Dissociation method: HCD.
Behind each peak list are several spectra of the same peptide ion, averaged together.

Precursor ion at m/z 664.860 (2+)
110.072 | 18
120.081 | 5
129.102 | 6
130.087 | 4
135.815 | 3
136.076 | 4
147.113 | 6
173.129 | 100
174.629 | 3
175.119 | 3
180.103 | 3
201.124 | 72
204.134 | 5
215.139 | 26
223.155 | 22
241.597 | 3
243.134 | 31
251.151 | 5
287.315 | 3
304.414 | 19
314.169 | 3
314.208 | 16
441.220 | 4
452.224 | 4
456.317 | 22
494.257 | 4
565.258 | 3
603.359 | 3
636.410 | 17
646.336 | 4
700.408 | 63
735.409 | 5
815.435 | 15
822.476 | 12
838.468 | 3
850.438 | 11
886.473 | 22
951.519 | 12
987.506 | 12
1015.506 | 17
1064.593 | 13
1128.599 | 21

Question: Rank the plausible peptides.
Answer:
  TVLEADPM[+15.9949]PVIK [0.99]

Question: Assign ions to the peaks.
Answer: 129.102 -> y1-H2O, 130.087 -> y1-NH3, 147.113 -> y1, 173.129 -> a2, 201.124 -> b2, 215.139 -> internal-LE-CO, 243.134 -> internal-LE, 314.169 -> internal-LEA, 314.208 -> b3, 441.220 -> internal-PM[+15.9949]PV, 456.317 -> y4, 603.359 -> y5, 636.410 -> y6-CH4SO, 700.408 -> y6, 815.435 -> y7, 822.476 -> y8-CH4SO, 886.473 -> y8, 951.519 -> y9-CH4SO, 1015.506 -> y9, 1064.593 -> y10-CH4SO, 1128.599 -> y10

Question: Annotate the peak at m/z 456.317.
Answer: m/z 456.317 represents y4, namely the last 4 residues (PVIK), charge 1+.

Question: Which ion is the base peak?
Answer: The peak at m/z 173.129 belongs to a2, i.e. the first 2 residues (TV), charge 1+, minus CO.